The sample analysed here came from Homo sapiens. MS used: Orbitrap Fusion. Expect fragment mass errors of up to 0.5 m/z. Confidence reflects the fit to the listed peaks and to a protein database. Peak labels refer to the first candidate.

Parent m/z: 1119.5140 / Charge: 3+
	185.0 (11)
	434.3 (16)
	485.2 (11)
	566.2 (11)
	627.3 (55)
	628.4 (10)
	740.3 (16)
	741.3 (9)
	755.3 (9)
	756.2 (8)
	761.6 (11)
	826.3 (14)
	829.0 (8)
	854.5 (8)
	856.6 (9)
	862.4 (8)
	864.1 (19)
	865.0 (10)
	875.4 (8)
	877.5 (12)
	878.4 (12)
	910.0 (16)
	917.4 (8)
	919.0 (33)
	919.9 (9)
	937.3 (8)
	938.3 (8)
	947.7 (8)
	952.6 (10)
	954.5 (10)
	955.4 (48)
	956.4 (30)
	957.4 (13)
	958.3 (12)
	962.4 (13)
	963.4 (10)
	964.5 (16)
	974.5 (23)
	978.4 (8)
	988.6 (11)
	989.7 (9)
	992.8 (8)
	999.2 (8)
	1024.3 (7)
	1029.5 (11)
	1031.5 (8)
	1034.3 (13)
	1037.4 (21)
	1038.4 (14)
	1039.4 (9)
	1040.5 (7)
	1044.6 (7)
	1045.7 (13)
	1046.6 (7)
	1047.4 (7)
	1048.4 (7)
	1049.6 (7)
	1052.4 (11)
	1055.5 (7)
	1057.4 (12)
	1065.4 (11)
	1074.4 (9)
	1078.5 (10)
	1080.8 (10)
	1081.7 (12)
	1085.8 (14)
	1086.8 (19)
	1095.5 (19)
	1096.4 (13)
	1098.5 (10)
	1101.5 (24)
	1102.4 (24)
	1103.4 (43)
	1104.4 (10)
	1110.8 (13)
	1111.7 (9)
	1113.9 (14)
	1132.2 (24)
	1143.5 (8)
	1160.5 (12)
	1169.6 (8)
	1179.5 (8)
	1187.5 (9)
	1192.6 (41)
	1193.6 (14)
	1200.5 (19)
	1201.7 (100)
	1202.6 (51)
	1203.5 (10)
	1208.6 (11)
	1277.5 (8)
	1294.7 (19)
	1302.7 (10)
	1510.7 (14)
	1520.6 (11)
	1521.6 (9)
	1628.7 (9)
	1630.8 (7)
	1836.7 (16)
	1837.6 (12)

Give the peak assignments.
m/z 185.0: y1
m/z 627.3: y5
m/z 628.4: y5 isotope
m/z 740.3: y6
m/z 741.3: y6 isotope
m/z 755.3: b6
m/z 826.3: b7
m/z 877.5: y7
m/z 919.0: y16^2
m/z 955.4: b8
m/z 956.4: b8 isotope
m/z 964.5: y8
m/z 1048.4: y9-17
m/z 1052.4: b9
m/z 1065.4: y9
m/z 1192.6: y22-18^2 or a11
m/z 1201.7: y22^2
m/z 1277.5: y11-17
m/z 1294.7: y11
m/z 1510.7: y13
m/z 1520.6: b14
m/z 1521.6: b14 isotope
m/z 1836.7: y16
m/z 1837.6: y16 isotope

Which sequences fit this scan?
1. K(+8)C(cam)EAEEAEPPAATQPQTSETQTSHLPESER(+10)	confident, 99%